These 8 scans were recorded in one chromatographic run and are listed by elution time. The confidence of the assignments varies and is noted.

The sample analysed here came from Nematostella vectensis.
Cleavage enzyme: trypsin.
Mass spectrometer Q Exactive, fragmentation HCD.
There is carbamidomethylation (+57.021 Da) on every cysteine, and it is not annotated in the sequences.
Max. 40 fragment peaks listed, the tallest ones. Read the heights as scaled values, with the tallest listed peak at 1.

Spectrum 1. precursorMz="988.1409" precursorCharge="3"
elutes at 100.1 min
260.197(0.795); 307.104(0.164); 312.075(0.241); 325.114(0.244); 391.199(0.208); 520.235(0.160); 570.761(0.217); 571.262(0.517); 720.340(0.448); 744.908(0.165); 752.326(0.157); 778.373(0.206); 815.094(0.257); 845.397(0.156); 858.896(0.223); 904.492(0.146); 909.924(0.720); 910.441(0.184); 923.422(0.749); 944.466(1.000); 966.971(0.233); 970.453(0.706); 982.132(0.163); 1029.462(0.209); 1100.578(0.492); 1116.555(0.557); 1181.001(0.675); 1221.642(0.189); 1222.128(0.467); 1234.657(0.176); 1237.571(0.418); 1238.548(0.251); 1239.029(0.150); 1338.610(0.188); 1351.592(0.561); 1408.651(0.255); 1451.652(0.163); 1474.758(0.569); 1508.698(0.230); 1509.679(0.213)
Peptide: RRDVEEEPEWLNYEPDSSEIVELK with an M+1 precursor (0.90)
Intensity explained: 47%
Interpreted peaks:
260.197(0.795) <y2>; 307.104(0.164) <unassigned>; 312.075(0.241) <unassigned>; 325.114(0.244) <unassigned>; 391.199(0.208) <unassigned>; 520.235(0.160) <LNYE internal>; 570.761(0.217) <b9(2+)>; 571.262(0.517) <b9(2+) iso1>; 720.340(0.448) <b11(2+)>; 744.908(0.165) <unassigned>; 752.326(0.157) <unassigned>; 778.373(0.206) <unassigned>; 815.094(0.257) <unassigned>; 845.397(0.156) <y21(3+)>; 858.896(0.223) <b13(2+)>; 904.492(0.146) <y8>; 909.924(0.720) <unassigned>; 910.441(0.184) <unassigned>; 923.422(0.749) <b14(2+)>; 944.466(1.000) <unassigned>; 966.971(0.233) <y16-H2O(2+)>; 970.453(0.706) <unassigned>; 982.132(0.163) <parent-NH3(3+)>; 1029.462(0.209) <b16(2+)>; 1100.578(0.492) <unassigned>; 1116.555(0.557) <y10>; 1181.001(0.675) <b19(2+)>; 1221.642(0.189) <unassigned>; 1222.128(0.467) <unassigned>; 1234.657(0.176) <unassigned>; 1237.571(0.418) <b20(2+)>; 1238.548(0.251) <unassigned>; 1239.029(0.150) <unassigned>; 1338.610(0.188) <unassigned>; 1351.592(0.561) <b22(2+)>; 1408.651(0.255) <y12>; 1451.652(0.163) <unassigned>; 1474.758(0.569) <unassigned>; 1508.698(0.230) <unassigned>; 1509.679(0.213) <unassigned>

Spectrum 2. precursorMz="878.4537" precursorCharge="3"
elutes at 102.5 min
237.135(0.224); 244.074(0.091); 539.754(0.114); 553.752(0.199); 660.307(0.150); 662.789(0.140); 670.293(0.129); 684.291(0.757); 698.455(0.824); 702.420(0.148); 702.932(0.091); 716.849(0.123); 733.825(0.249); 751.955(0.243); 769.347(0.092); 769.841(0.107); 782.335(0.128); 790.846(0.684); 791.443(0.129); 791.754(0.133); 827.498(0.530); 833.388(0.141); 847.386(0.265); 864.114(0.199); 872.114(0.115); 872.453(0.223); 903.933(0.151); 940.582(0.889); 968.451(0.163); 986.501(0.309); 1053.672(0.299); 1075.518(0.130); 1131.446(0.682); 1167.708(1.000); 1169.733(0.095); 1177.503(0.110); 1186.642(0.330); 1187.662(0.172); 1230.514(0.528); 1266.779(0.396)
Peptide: [+43.0058]-SMPGNTNRDDVHVNILEPVIITR (0.35)
Interpreted peaks:
237.135(0.224) <VH internal>; 244.074(0.091) <b2-H2O>; 539.754(0.114) <unassigned>; 553.752(0.199) <unassigned>; 660.307(0.150) <unassigned>; 662.789(0.140) <unassigned>; 670.293(0.129) <unassigned>; 684.291(0.757) <b12(2+)>; 698.455(0.824) <y6>; 702.420(0.148) <y12(2+)>; 702.932(0.091) <unassigned>; 716.849(0.123) <unassigned>; 733.825(0.249) <b13(2+)>; 751.955(0.243) <y13(2+)>; 769.347(0.092) <unassigned>; 769.841(0.107) <unassigned>; 782.335(0.128) <b14-NH3(2+)>; 790.846(0.684) <b14(2+)>; 791.443(0.129) <unassigned>; 791.754(0.133) <unassigned>; 827.498(0.530) <y7>; 833.388(0.141) <unassigned>; 847.386(0.265) <b15(2+)>; 864.114(0.199) <unassigned>; 872.114(0.115) <unassigned>; 872.453(0.223) <parent-H2O(3+)>; 903.933(0.151) <b16(2+)>; 940.582(0.889) <y8>; 968.451(0.163) <b17(2+)>; 986.501(0.309) <unassigned>; 1053.672(0.299) <y9>; 1075.518(0.130) <unassigned>; 1131.446(0.682) <b10>; 1167.708(1.000) <y10>; 1169.733(0.095) <unassigned>; 1177.503(0.110) <unassigned>; 1186.642(0.330) <y21(2+)>; 1187.662(0.172) <unassigned>; 1230.514(0.528) <b11>; 1266.779(0.396) <y11>

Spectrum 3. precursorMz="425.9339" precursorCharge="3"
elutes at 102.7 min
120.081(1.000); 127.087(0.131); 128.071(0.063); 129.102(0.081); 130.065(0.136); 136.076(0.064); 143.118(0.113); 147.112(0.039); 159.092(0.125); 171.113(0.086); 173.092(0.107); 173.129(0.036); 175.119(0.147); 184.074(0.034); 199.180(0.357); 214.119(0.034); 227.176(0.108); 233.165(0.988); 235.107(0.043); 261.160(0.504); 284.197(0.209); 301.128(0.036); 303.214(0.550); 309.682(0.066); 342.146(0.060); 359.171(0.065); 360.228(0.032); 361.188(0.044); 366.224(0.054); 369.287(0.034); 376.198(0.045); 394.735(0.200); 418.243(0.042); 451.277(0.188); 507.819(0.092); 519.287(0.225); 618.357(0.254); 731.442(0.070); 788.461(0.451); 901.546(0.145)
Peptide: LFLLGLVTDKR with an M+1 precursor (0.99)
Intensity explained: 83%
Interpreted peaks:
120.081(1.000) <F immonium>; 127.087(0.131) <unassigned>; 128.071(0.063) <unassigned>; 129.102(0.081) <unassigned>; 130.065(0.136) <unassigned>; 136.076(0.064) <unassigned>; 143.118(0.113) <LG-CO internal>; 147.112(0.039) <unassigned>; 159.092(0.125) <unassigned>; 171.113(0.086) <LG internal>; 173.092(0.107) <unassigned>; 173.129(0.036) <unassigned>; 175.119(0.147) <y1>; 184.074(0.034) <unassigned>; 199.180(0.357) <LL-CO internal>; 214.119(0.034) <unassigned>; 227.176(0.108) <LL internal>; 233.165(0.988) <a2>; 235.107(0.043) <unassigned>; 261.160(0.504) <b2>; 284.197(0.209) <LLG internal>; 301.128(0.036) <unassigned>; 303.214(0.550) <y2>; 309.682(0.066) <y5(2+)>; 342.146(0.060) <unassigned>; 359.171(0.065) <unassigned>; 360.228(0.032) <unassigned>; 361.188(0.044) <unassigned>; 366.224(0.054) <y6(2+)>; 369.287(0.034) <unassigned>; 376.198(0.045) <unassigned>; 394.735(0.200) <y7(2+)>; 418.243(0.042) <y3>; 451.277(0.188) <y8(2+)>; 507.819(0.092) <y9(2+)>; 519.287(0.225) <y4>; 618.357(0.254) <y5>; 731.442(0.070) <y6>; 788.461(0.451) <y7>; 901.546(0.145) <y8>

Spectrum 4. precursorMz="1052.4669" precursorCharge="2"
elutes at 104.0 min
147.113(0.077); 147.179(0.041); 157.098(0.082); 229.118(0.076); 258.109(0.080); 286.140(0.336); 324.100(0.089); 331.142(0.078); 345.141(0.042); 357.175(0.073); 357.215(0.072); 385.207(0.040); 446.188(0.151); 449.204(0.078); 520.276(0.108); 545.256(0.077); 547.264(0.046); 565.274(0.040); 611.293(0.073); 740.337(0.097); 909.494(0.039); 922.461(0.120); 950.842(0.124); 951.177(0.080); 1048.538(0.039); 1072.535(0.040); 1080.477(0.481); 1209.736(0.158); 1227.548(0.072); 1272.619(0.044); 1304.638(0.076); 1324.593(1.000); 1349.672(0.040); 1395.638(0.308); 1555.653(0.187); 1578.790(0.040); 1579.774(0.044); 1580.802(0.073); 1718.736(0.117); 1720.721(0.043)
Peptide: VGEVYCAPFPQDESWYR with an M+1 precursor (0.99)
Intensity explained: 64%
Interpreted peaks:
147.113(0.077) <unassigned>; 147.179(0.041) <unassigned>; 157.098(0.082) <b2>; 229.118(0.076) <EV internal>; 258.109(0.080) <unassigned>; 286.140(0.336) <b3>; 324.100(0.089) <YC internal>; 331.142(0.078) <unassigned>; 345.141(0.042) <unassigned>; 357.175(0.073) <unassigned>; 357.215(0.072) <a4>; 385.207(0.040) <b4>; 446.188(0.151) <unassigned>; 449.204(0.078) <GEVY internal>; 520.276(0.108) <unassigned>; 545.256(0.077) <unassigned>; 547.264(0.046) <unassigned>; 565.274(0.040) <unassigned>; 611.293(0.073) <y4>; 740.337(0.097) <y5>; 909.494(0.039) <unassigned>; 922.461(0.120) <unassigned>; 950.842(0.124) <unassigned>; 951.177(0.080) <unassigned>; 1048.538(0.039) <unassigned>; 1072.535(0.040) <unassigned>; 1080.477(0.481) <y8>; 1209.736(0.158) <unassigned>; 1227.548(0.072) <y9>; 1272.619(0.044) <unassigned>; 1304.638(0.076) <unassigned>; 1324.593(1.000) <y10>; 1349.672(0.040) <unassigned>; 1395.638(0.308) <y11>; 1555.653(0.187) <y12>; 1578.790(0.040) <unassigned>; 1579.774(0.044) <unassigned>; 1580.802(0.073) <unassigned>; 1718.736(0.117) <y13>; 1720.721(0.043) <unassigned>

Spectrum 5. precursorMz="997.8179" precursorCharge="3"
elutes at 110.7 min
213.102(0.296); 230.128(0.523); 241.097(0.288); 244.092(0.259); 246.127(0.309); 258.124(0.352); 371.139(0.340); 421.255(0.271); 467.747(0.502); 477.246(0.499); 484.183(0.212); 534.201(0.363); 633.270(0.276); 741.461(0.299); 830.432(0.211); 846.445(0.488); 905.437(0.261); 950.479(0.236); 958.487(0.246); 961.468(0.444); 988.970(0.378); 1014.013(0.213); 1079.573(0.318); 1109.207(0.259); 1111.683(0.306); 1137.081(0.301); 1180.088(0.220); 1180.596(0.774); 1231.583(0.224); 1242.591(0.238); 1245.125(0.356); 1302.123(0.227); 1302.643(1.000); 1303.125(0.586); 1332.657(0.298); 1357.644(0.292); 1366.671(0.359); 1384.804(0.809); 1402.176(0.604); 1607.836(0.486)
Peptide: WAQDESDLQQQSLKEQLDQLQSGWK with an M+3 precursor (0.90)
Intensity explained: 32%
Interpreted peaks:
213.102(0.296) <unassigned>; 230.128(0.523) <a2>; 241.097(0.288) <unassigned>; 244.092(0.259) <unassigned>; 246.127(0.309) <unassigned>; 258.124(0.352) <b2>; 371.139(0.340) <unassigned>; 421.255(0.271) <unassigned>; 467.747(0.502) <unassigned>; 477.246(0.499) <y4>; 484.183(0.212) <b4-NH3>; 534.201(0.363) <unassigned>; 633.270(0.276) <unassigned>; 741.461(0.299) <unassigned>; 830.432(0.211) <y14(2+)>; 846.445(0.488) <y7>; 905.437(0.261) <unassigned>; 950.479(0.236) <unassigned>; 958.487(0.246) <y16(2+)>; 961.468(0.444) <y8>; 988.970(0.378) <unassigned>; 1014.013(0.213) <y17-NH3(2+)>; 1079.573(0.318) <unassigned>; 1109.207(0.259) <unassigned>; 1111.683(0.306) <unassigned>; 1137.081(0.301) <unassigned>; 1180.088(0.220) <y20(2+)>; 1180.596(0.774) <y20(2+) iso1>; 1231.583(0.224) <unassigned>; 1242.591(0.238) <unassigned>; 1245.125(0.356) <unassigned>; 1302.123(0.227) <y22(2+)>; 1302.643(1.000) <unassigned>; 1303.125(0.586) <unassigned>; 1332.657(0.298) <unassigned>; 1357.644(0.292) <y23-NH3(2+)>; 1366.671(0.359) <unassigned>; 1384.804(0.809) <unassigned>; 1402.176(0.604) <unassigned>; 1607.836(0.486) <unassigned>

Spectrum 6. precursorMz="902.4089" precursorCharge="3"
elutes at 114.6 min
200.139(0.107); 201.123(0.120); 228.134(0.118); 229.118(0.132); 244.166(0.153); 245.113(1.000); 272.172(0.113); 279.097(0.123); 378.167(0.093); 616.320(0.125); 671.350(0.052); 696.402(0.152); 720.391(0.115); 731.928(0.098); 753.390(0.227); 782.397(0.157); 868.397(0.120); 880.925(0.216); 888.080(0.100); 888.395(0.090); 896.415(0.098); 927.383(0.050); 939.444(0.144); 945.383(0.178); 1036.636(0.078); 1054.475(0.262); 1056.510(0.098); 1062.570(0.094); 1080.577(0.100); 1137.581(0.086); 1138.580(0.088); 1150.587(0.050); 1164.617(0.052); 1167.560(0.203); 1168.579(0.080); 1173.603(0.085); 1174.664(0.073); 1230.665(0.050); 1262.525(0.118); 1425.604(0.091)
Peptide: [+43.0058]-SCMATHTLPGYYLLDADHGTWPR (0.50)
Interpreted peaks:
200.139(0.107) <unassigned>; 201.123(0.120) <unassigned>; 228.134(0.118) <unassigned>; 229.118(0.132) <unassigned>; 244.166(0.153) <unassigned>; 245.113(1.000) <unassigned>; 272.172(0.113) <y2>; 279.097(0.123) <unassigned>; 378.167(0.093) <unassigned>; 616.320(0.125) <y5>; 671.350(0.052) <unassigned>; 696.402(0.152) <unassigned>; 720.391(0.115) <unassigned>; 731.928(0.098) <unassigned>; 753.390(0.227) <y6>; 782.397(0.157) <unassigned>; 868.397(0.120) <y7>; 880.925(0.216) <y15(2+)>; 888.080(0.100) <unassigned>; 888.395(0.090) <unassigned>; 896.415(0.098) <parent-H2O(3+)>; 927.383(0.050) <b8-H2O>; 939.444(0.144) <y8>; 945.383(0.178) <b8>; 1036.636(0.078) <unassigned>; 1054.475(0.262) <y9>; 1056.510(0.098) <y18(2+)>; 1062.570(0.094) <unassigned>; 1080.577(0.100) <unassigned>; 1137.581(0.086) <unassigned>; 1138.580(0.088) <unassigned>; 1150.587(0.050) <unassigned>; 1164.617(0.052) <unassigned>; 1167.560(0.203) <y10>; 1168.579(0.080) <unassigned>; 1173.603(0.085) <unassigned>; 1174.664(0.073) <unassigned>; 1230.665(0.050) <unassigned>; 1262.525(0.118) <b11>; 1425.604(0.091) <b12>

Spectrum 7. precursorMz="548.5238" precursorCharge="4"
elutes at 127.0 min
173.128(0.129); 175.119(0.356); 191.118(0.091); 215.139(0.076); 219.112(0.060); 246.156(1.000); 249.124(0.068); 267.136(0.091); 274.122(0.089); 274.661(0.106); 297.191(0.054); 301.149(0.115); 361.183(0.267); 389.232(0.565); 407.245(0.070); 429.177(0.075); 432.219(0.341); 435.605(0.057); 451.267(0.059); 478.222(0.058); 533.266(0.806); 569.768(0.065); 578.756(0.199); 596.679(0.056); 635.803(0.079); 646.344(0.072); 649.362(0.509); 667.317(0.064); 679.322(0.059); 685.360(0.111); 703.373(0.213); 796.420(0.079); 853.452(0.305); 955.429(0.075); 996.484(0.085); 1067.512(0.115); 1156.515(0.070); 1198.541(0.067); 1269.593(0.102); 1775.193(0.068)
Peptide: ICTLDDHVLMAFAGLTADAR with an M+1 precursor (0.99)
Intensity explained: 56%
Interpreted peaks:
173.128(0.129) <unassigned>; 175.119(0.356) <y1>; 191.118(0.091) <AF-CO internal>; 215.139(0.076) <TL internal>; 219.112(0.060) <AF internal>; 246.156(1.000) <y2>; 249.124(0.068) <unassigned>; 267.136(0.091) <y5(2+)>; 274.122(0.089) <b2>; 274.661(0.106) <unassigned>; 297.191(0.054) <unassigned>; 301.149(0.115) <unassigned>; 361.183(0.267) <y3>; 389.232(0.565) <unassigned>; 407.245(0.070) <unassigned>; 429.177(0.075) <unassigned>; 432.219(0.341) <y4>; 435.605(0.057) <unassigned>; 451.267(0.059) <unassigned>; 478.222(0.058) <unassigned>; 533.266(0.806) <y5>; 569.768(0.065) <unassigned>; 578.756(0.199) <unassigned>; 596.679(0.056) <unassigned>; 635.803(0.079) <unassigned>; 646.344(0.072) <y6>; 649.362(0.509) <unassigned>; 667.317(0.064) <unassigned>; 679.322(0.059) <unassigned>; 685.360(0.111) <y7-H2O>; 703.373(0.213) <y7>; 796.420(0.079) <unassigned>; 853.452(0.305) <unassigned>; 955.429(0.075) <unassigned>; 996.484(0.085) <unassigned>; 1067.512(0.115) <b9>; 1156.515(0.070) <unassigned>; 1198.541(0.067) <b10>; 1269.593(0.102) <b11>; 1775.193(0.068) <unassigned>

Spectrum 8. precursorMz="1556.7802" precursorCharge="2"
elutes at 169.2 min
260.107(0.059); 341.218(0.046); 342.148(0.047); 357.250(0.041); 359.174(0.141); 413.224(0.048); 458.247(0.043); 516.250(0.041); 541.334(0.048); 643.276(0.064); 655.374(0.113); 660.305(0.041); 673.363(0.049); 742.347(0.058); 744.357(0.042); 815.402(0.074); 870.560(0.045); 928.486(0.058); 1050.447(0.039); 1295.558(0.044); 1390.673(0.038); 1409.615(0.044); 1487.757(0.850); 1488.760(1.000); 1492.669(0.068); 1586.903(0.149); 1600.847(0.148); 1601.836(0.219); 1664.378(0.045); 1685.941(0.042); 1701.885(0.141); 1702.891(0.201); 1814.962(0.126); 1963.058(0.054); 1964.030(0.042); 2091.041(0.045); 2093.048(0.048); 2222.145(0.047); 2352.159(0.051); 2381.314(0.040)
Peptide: QMVVSDVMEEFLTIPAYEVLCNPSPKL with an M+3 precursor (0.99)
Intensity explained: 74%
Interpreted peaks:
260.107(0.059) <b2>; 341.218(0.046) <unassigned>; 342.148(0.047) <b3-NH3>; 357.250(0.041) <y3>; 359.174(0.141) <b3>; 413.224(0.048) <unassigned>; 458.247(0.043) <b4>; 516.250(0.041) <unassigned>; 541.334(0.048) <y5>; 643.276(0.064) <b6-NH3>; 655.374(0.113) <y6>; 660.305(0.041) <b6>; 673.363(0.049) <unassigned>; 742.347(0.058) <b7-NH3>; 744.357(0.042) <unassigned>; 815.402(0.074) <y7>; 870.560(0.045) <unassigned>; 928.486(0.058) <y8>; 1050.447(0.039) <unassigned>; 1295.558(0.044) <b11>; 1390.673(0.038) <unassigned>; 1409.615(0.044) <unassigned>; 1487.757(0.850) <y13>; 1488.760(1.000) <y13 iso1>; 1492.669(0.068) <b13-NH3>; 1586.903(0.149) <unassigned>; 1600.847(0.148) <y14>; 1601.836(0.219) <unassigned>; 1664.378(0.045) <unassigned>; 1685.941(0.042) <unassigned>; 1701.885(0.141) <y15>; 1702.891(0.201) <y15 iso1>; 1814.962(0.126) <y16>; 1963.058(0.054) <unassigned>; 1964.030(0.042) <unassigned>; 2091.041(0.045) <unassigned>; 2093.048(0.048) <unassigned>; 2222.145(0.047) <unassigned>; 2352.159(0.051) <unassigned>; 2381.314(0.040) <unassigned>